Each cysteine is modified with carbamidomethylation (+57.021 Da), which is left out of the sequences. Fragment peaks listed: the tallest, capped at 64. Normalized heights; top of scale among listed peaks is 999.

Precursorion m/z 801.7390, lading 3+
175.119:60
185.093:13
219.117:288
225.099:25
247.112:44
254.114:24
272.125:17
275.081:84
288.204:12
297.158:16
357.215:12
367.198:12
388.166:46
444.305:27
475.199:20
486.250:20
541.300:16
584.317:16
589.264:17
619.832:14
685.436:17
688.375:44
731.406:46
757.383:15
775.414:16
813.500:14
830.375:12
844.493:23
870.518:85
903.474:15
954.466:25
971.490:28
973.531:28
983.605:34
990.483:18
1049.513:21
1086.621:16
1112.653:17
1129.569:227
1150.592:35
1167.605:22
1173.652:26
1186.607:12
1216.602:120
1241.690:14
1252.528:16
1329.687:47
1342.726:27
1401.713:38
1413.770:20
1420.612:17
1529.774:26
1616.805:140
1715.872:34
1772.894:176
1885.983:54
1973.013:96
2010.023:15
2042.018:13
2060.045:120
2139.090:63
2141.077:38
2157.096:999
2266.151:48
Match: M[Oxidation]VPSSLGVSQYAPVPADEDLRR (0.99)
Error: +2.1 ppm
Backbone bonds with an ion: 15 of 21
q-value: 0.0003
From protein: Thiamine pyrophosphate-containing protein YdaP (ydaP, A0ABY3YWH3)
Neutral mass: 2402.195 Da
What each peak is:
- y1, 175.119
- y3, 444.305
- y5, 688.375
- y8, 971.490
- y8++, 486.250
- y10, 1167.605
- y11++, 619.832
- y12, 1401.713
- y14, 1616.805
- y15, 1715.872
- y16, 1772.894
- y17, 1885.983
- y18, 1973.013
- y19, 2060.045
- y20, 2157.096
- b2, 247.112
- b15, 1529.774
- y8-NH3, 954.466
- y10-NH3, 1150.592
- y19-H2O, 2042.018
- y20-H2O, 2139.090
- b4-CH4SO, 367.198
- a2, 219.117
- int PS, 185.093
- int PSS-H2O, 254.114
- int PSS, 272.125
- int SLGV, 357.215
- int PSSLGV, 541.300

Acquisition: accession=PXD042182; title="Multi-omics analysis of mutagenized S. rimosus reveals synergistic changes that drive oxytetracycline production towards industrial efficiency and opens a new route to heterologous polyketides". Biological source: Streptomyces rimosus subsp. rimosus. The sample was digested using trypsin. The peptides were measured on Q Exactive HF. The peak lists were processed by MaxQuant, which moves fragments of known charge to their 1+ m/z.